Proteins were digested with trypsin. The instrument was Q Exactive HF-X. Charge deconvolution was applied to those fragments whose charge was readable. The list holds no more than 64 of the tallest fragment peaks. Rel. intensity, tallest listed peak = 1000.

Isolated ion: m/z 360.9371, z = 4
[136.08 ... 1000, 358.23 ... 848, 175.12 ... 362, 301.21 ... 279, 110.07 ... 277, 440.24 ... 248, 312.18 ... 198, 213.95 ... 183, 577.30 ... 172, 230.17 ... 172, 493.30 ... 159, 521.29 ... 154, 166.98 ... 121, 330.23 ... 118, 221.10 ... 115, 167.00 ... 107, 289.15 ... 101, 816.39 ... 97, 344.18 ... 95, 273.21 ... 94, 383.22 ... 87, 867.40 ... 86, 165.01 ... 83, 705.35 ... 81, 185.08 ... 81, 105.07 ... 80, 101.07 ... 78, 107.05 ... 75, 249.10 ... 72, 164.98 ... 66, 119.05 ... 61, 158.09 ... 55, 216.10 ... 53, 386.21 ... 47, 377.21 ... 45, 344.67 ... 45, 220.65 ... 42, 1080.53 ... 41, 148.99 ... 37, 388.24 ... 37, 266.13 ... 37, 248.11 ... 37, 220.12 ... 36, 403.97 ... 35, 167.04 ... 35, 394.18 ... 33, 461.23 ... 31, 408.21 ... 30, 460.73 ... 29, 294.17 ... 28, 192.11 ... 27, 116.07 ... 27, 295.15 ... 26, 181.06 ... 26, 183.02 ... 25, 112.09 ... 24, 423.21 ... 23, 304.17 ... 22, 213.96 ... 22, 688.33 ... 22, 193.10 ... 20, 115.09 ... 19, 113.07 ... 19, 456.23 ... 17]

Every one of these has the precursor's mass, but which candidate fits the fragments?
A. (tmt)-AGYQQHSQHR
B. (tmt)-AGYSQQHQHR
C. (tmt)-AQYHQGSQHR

The answer is B, (tmt)-AGYSQQHQHR. Looking at matched b and y ions, we get 7 for A, 10 for B and 4 for C.

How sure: confident, 99%
Peak assignments: 101.07 (imm. Q), 110.07 (imm. H), 112.09 (imm. R-NH3), 136.08 (imm. Y), 158.09 (y1-NH3), 175.12 (y1), 216.10 (int. SQ), 230.17 (cleaved tag), 266.13 (int. QH), 273.21 (a1), 289.15 (y4^2+), 294.17 (y2-H2O), 295.15 (y2-NH3), 301.21 (b1), 312.18 (y2), 330.23 (a2), 344.67 (y5-NH3^2+), 358.23 (b2), 394.18 (int. QQH), 423.21 (y3-NH3), 440.24 (y3), 460.73 (y7^2+), 461.23 (y7^2+ iso1), 493.30 (a3), 521.29 (b3), 577.30 (y4), 688.33 (y5-NH3), 705.35 (y5), 816.39 (y6-NH3)